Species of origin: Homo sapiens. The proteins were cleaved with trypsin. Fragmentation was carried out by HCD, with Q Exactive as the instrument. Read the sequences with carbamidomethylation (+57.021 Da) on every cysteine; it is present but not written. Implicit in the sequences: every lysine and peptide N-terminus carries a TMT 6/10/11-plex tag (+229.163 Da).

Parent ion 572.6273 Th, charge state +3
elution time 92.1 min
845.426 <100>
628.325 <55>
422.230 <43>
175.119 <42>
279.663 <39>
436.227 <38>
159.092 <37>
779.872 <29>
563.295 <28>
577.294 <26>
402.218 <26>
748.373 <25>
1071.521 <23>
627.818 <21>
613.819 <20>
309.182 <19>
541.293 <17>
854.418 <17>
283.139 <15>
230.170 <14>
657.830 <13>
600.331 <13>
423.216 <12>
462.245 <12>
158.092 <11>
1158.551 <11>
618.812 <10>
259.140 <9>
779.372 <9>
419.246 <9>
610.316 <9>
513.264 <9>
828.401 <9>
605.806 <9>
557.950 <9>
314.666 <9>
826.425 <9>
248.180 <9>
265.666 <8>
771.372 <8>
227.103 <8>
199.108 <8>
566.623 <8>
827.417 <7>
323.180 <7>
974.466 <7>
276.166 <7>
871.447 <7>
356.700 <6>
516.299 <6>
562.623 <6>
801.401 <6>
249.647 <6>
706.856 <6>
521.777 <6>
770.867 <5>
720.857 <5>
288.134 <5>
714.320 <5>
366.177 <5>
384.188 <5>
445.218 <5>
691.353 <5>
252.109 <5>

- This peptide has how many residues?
  Peptide length = 13 residues.

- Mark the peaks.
  y1-NH3+ at 158.092, imm(W) at 159.092, y1+ at 175.119, internal-PE-CO at 199.108, internal-PE at 227.103, tag ion at 230.170, y2-NH3+ at 259.140, y2+ at 276.166, b3++ at 279.663, internal-PGQ at 283.139, internal-TW at 288.134, b4-NH3++ at 314.666, b4++ at 323.180, y6-NH3++ at 366.177, internal-PGQT at 384.188, b2+ at 402.218, y7++ at 423.216, b6++ at 436.227, y3-NH3+ at 445.218, y3+ at 462.245, b8++ at 513.264, b3-NH3+ at 541.293, y4+ at 563.295, p-H2O+++ at 566.623, b9++ at 577.294, b10-H2O++ at 618.812, b10++ at 627.818, b4-NH3+ at 628.325, y11++ at 657.830, y5+ at 691.353, b11++ at 720.857, y6+ at 748.373, y7-H2O+ at 827.417, y7-NH3+ at 828.401, y7+ at 845.426, b6-NH3+ at 854.418, b6+ at 871.447, y8+ at 974.466, y9+ at 1071.521, y10+ at 1158.551

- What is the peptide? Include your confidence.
  1. GDRSPEPGQTWTR (near certain, 99%)

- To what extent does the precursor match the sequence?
  Theoretical m/z 572.6269; mass error +0.6 ppm.